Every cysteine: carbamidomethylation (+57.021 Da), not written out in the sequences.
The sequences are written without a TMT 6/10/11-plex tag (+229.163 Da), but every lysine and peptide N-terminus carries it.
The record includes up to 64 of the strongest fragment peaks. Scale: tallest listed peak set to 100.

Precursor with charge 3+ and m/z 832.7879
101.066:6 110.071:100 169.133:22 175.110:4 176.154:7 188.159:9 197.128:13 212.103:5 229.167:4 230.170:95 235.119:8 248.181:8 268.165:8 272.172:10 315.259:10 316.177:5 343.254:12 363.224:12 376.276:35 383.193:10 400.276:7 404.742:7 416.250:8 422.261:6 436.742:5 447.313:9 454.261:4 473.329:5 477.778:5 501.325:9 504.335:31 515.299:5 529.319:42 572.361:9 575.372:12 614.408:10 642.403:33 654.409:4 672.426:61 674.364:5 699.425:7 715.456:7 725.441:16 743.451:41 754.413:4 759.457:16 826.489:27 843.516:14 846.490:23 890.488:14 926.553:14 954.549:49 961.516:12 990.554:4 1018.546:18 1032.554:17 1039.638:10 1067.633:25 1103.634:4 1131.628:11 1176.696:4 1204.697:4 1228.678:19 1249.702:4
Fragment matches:
110.071	H immonium
169.133	internal PV-CO
197.128	internal PV
230.170	cleaved tag
235.119	internal HP
268.165	internal PVA
315.259	a1
343.254	b1
376.276	y1
383.193	internal PVAD
400.276	b2
447.313	y2
501.325	a3
504.335	y3
529.319	b3
575.372	y4
614.408	a4
642.403	b4
672.426	y5
674.364	b10-H2O²⁺
715.456	a5
725.441	b5-H2O
743.451	b5
759.457	y6
826.489	b6-CH4SO
846.490	y7
890.488	b6
954.549	b7-CH4SO
961.516	y8
990.554	a7
1018.546	b7
1032.554	y9
1067.633	b8-CH4SO
1103.634	a8
1131.628	b8
1204.697	b9-CH4SO
1228.678	y11
Best hit: LGELTM(ox)QLHPVADSSPAGAK (confident, 99%)
PTMs: oxidation on M6
Precursor error: -1.6 ppm
From protein: BPTF-associated chromatin complex component 1 (BACC1, Q8IXM2)
Residues: 22-41
Residues whose order the peaks leave open: P10-V11

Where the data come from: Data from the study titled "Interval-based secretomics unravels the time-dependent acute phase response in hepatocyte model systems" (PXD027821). The sample material stems from Homo sapiens. Recorded for this sample: material: secretome (cell culture supernatant). Peptides were produced with trypsin as the protease. The experiment used Q Exactive as its mass spectrometer.